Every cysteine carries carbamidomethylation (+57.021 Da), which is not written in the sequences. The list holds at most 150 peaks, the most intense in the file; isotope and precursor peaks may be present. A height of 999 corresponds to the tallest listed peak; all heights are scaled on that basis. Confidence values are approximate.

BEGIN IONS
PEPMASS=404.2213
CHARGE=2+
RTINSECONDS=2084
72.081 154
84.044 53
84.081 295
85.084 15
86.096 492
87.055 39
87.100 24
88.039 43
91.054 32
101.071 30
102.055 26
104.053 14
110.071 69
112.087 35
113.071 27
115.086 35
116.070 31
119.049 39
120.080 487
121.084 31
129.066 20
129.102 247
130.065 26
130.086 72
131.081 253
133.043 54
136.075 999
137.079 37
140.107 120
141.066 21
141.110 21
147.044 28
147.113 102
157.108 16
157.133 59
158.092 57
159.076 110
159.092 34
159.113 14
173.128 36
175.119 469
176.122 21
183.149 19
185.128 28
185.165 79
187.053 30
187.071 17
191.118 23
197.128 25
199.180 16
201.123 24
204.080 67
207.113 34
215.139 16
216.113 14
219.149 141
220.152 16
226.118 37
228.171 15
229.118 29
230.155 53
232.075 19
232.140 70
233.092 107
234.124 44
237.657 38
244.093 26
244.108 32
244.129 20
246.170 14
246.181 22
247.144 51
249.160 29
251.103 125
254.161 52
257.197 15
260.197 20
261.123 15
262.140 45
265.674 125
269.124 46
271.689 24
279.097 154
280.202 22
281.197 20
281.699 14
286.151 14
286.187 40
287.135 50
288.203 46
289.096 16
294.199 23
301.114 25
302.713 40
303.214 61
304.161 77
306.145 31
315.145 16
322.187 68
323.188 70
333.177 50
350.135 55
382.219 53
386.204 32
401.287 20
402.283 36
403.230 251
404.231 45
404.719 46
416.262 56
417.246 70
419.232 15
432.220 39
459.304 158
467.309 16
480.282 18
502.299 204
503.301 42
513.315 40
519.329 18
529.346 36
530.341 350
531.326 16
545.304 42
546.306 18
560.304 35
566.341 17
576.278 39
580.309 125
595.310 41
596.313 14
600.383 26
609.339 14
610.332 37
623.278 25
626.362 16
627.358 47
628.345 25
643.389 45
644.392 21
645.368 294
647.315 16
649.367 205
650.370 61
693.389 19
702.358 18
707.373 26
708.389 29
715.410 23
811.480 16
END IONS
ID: SAFVVER
Conf.: 90%
PTMs: none | Molecular formula: C36H58N10O11 | Theoretical neutral mass: 806.4287 Da | Explained intensity: 24% | Bonds covered: 4 of 6 | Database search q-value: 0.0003 | Protein: Signal transducer and activator of transcription 3 (STAT3, P40763) | Order not shown by the fragments: S1-A2
Peaks accounted for: 175.119 y1, 304.161 y2, 502.299 y4, 649.367 y5, 159.076 b2, 306.145 b3, 157.108 y1-H2O, 158.092 y1-NH3, 286.151 y2-H2O, 287.135 y2-NH3, 386.204 y3-NH3, 141.066 b2-H2O, 131.081 a2, 72.081 immonium V, 84.044 immonium E-H2O, 102.055 immonium E, 112.087 immonium R-NH3, 120.080 immonium F, 121.084 immonium F isotope, 176.122 y1 isotope, 503.301 y4 isotope, 650.370 y5 isotope
Looks chimeric with: KKYVIYIER (3+), giving 257.197 b2, 417.246 y3, 519.329 b4, 580.309 y4, 693.389 y5

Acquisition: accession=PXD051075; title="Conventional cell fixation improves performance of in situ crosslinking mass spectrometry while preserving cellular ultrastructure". Species in the dataset: Escherichia coli and Homo sapiens. Live, formaldehyde-fixed or fixed+permeabilized A549 cells labeled with 1 mM NHS ester for 30 min, Tris-quenched, formaldehyde reversed by boiling, SP3 cleanup, trypsin digest, C18 ZipTip; nanoLC C18 50 cm, Orbitrap Eclipse DDA stepped HCD. Sample conditions: strain: A549; material: cells; treatment: no fixation; dose: 1 mM labeling reagent; time: 30 min labeling; medium: Ham's F-12K with 10% FBS. The protein sample was treated with trypsin for digestion. Data were collected with HCD fragmentation on Orbitrap Eclipse.